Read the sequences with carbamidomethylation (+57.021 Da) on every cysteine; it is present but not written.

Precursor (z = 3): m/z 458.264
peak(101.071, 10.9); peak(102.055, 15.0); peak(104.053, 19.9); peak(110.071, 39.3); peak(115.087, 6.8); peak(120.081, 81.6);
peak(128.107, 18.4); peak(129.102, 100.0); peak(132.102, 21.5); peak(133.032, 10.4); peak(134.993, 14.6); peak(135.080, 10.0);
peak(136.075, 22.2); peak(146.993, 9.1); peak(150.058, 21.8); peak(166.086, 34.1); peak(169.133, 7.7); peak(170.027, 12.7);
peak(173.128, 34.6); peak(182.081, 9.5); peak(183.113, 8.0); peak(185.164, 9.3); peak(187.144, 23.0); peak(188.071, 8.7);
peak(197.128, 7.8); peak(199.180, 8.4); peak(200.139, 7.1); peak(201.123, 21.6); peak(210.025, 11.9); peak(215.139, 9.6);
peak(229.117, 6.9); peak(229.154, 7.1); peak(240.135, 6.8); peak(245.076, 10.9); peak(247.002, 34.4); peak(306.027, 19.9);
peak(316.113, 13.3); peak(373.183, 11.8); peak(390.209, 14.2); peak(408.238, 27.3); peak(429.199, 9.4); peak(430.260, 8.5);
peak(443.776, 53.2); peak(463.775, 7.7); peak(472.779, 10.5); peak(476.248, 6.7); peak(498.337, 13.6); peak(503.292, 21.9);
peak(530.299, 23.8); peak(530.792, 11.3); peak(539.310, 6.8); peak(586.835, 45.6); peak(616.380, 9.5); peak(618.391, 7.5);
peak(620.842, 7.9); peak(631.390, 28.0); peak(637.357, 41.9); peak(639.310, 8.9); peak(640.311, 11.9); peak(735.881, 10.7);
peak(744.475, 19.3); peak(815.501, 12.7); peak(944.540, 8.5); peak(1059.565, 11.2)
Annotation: 102.055 immonium E, 173.128 a2, 183.113 b2-H2O, 201.123 b2, 316.113 internal DEA, 373.183 y3-NH3, 390.209 y3, 429.199 internal LDEA, 463.775 y8-H2O++, 472.779 y8++, 503.292 y4, 530.299 y9++, 586.835 y10++, 631.390 y5, 637.357 y11++, 744.475 y6, 815.501 y7, 944.540 y8, 1059.565 y9
Putative IDs:
- VTLDEAIKITNR (99%)
Mods: none | Calculated mass: 1371.7722 Da | Bonds covered: 9 of 11 | Source protein: V-type proton ATPase subunit D (ATP6V1D, Q9Y5K8) | Residues whose order the peaks leave open: T10-R12

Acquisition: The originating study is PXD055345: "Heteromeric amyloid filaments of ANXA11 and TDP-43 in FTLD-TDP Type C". The sample analysed here came from Homo sapiens. Sample details: material: prefrontal cortex, sarkosyl-insoluble filament extract; clinical group: FTLD-TDP type C; extract: sarkosyl-insoluble, chymotrypsin digest; fraction: 4. The protease here was chymotrypsin. Spectra from Q Exactive Plus, fragmentation method HCD.